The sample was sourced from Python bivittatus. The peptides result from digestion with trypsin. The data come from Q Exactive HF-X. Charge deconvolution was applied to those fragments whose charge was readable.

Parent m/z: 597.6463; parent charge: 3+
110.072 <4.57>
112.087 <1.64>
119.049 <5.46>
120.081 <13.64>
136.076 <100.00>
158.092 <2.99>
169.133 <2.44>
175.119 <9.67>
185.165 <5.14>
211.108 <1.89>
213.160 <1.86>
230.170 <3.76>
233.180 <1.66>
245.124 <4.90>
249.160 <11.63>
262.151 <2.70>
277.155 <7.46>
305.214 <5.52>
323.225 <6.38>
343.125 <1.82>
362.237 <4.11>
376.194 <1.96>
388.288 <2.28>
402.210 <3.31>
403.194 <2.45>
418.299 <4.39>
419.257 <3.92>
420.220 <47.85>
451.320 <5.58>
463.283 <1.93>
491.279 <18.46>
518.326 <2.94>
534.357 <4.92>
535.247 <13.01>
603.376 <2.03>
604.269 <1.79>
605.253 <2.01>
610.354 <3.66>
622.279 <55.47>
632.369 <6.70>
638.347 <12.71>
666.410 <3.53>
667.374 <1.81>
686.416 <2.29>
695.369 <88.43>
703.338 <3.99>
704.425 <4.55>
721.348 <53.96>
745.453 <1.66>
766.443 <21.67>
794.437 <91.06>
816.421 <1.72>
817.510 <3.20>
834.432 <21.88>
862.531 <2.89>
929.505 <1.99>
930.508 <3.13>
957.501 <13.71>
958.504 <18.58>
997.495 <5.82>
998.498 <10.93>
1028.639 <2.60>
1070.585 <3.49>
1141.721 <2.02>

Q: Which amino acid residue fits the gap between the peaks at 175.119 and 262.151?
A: The gap equals 87.032 and corresponds to serine (S), which has a residue mass of 87.032.

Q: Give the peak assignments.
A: 175.12 y1 +R | 262.15 y2 +S | 420.22 y4 +GT | 535.25 y5 +D | 622.28 y6 +S | 721.35 y7 +V | 834.43 y8 +L | 997.50 y9 +Y | 362.24 b1 +(tmtpro)-G | 491.28 b2 +E | 638.35 b3 +F | 695.37 b4 +G | 794.44 b5 +V | 957.50 b6 +Y | 1070.59 b7 +L | 158.09 y1-NH3 | 245.12 y2-NH3 | 402.21 y4-H2O | 403.19 y4-NH3 | 604.27 y6-H2O | 605.25 y6-NH3 | 703.34 y7-H2O | 816.42 y8-H2O | 463.28 a2 | 610.35 a3 | 667.37 a4 | 766.44 a5 | 929.51 a6 | 185.17 internal LV-CO | 213.16 internal LV | 249.16 internal YL-CO | 277.16 internal YL | 112.09 R-NH3 immonium | 120.08 F immonium | 136.08 Y immonium | 305.21 intact tag

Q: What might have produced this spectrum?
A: (tmtpro)-GEFGVYLVSDGTSR, high

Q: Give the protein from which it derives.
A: NADH dehydrogenase [ubiquinone] iron-sulfur protein 2, mitochondrial (NDUFS2, A0A9F2KV97), residues 400 to 413.